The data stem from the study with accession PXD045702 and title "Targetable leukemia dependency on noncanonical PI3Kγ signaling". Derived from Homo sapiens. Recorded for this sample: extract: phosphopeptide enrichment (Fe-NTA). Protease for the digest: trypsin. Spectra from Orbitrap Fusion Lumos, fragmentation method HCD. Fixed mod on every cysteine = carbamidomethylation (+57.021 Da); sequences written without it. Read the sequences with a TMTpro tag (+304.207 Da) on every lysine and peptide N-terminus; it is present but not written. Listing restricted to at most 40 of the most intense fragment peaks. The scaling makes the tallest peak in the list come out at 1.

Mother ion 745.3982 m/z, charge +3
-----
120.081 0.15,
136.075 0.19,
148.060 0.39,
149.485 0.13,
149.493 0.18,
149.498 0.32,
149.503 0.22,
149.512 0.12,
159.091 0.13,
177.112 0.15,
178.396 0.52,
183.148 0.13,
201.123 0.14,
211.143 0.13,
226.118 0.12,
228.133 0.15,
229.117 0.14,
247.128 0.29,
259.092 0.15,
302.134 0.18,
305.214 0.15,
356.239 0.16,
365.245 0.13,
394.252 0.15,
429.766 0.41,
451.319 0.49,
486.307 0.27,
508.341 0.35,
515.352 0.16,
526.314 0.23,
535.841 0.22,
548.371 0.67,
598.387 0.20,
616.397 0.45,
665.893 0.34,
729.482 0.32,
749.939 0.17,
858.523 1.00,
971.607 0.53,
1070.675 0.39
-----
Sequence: PLTLELVEETVQAMEVE
Confidence: firm, 99%
Modifications: only the fixed ones
Formula: C92[13C]7H165N19[15N]2O34S
Calculated mass: 2233.1724 Da
Intensity explained: 38%
Bonds covered: 8 of 16
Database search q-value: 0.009
Protein match: Proteasome subunit beta type-10 (PSMB10, P40306)
Position in protein: 257-273
Organism: Homo sapiens
Residues whose order the peaks leave open: P1-L2, E8-E15
Annotation:
-----
120.081 0.15 "n/a",
136.075 0.19 "n/a",
148.060 0.39 "y1",
149.485 0.13 "n/a",
149.493 0.18 "n/a",
149.498 0.32 "n/a",
149.503 0.22 "n/a",
149.512 0.12 "n/a",
159.091 0.13 "n/a",
177.112 0.15 "n/a",
178.396 0.52 "n/a",
183.148 0.13 "n/a",
201.123 0.14 "n/a",
211.143 0.13 "n/a",
226.118 0.12 "n/a",
228.133 0.15 "n/a",
229.117 0.14 "y2-H2O",
247.128 0.29 "y2",
259.092 0.15 "n/a",
302.134 0.18 "n/a",
305.214 0.15 "cleaved tag",
356.239 0.16 "n/a",
365.245 0.13 "n/a",
394.252 0.15 "n/a",
429.766 0.41 "n/a",
451.319 0.49 "n/a",
486.307 0.27 "n/a",
508.341 0.35 "n/a",
515.352 0.16 "b2",
526.314 0.23 "n/a",
535.841 0.22 "n/a",
548.371 0.67 "n/a",
598.387 0.20 "b3-H2O",
616.397 0.45 "b3",
665.893 0.34 "n/a",
729.482 0.32 "b4",
749.939 0.17 "n/a",
858.523 1.00 "b5",
971.607 0.53 "b6",
1070.675 0.39 "b7"
-----